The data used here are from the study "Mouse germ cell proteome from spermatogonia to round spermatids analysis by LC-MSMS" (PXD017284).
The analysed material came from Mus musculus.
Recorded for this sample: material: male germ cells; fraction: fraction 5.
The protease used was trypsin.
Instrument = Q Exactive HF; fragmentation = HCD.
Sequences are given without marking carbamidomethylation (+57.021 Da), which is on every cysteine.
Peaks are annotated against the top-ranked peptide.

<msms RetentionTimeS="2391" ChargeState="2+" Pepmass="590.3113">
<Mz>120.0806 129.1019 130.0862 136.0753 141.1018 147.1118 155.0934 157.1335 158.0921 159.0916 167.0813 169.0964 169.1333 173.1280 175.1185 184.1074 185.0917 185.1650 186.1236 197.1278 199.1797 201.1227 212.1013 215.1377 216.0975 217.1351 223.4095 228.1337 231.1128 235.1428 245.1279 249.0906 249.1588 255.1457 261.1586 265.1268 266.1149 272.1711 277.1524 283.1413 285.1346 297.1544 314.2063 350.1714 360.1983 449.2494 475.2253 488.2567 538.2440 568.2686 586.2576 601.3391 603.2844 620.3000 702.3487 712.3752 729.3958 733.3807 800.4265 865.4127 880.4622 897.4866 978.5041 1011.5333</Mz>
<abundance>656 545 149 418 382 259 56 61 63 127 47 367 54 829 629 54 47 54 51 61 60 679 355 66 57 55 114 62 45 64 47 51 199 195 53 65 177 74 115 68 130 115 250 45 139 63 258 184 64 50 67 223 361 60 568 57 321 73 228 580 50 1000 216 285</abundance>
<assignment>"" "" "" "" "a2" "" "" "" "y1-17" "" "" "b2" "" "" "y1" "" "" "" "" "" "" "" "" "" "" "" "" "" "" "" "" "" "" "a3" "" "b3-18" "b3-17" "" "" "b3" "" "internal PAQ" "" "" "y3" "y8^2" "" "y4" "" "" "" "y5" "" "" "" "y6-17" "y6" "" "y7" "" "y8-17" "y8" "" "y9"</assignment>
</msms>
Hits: {"APNPAQLQGQR": "confident"}
Modifications: none | Monoisotopic mass: 1178.6156 Da | Precursor error: -6.4 ppm | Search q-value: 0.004 | Protein match: Transcriptional repressor p66-beta (Gatad2b, Q8VHR5) | Location: 268-278 | Precursor neutral mass: 1178.608 Da | Peptide ends: one end was not made by the enzyme | Residues whose order the peaks leave open: A1-P2, G9-Q10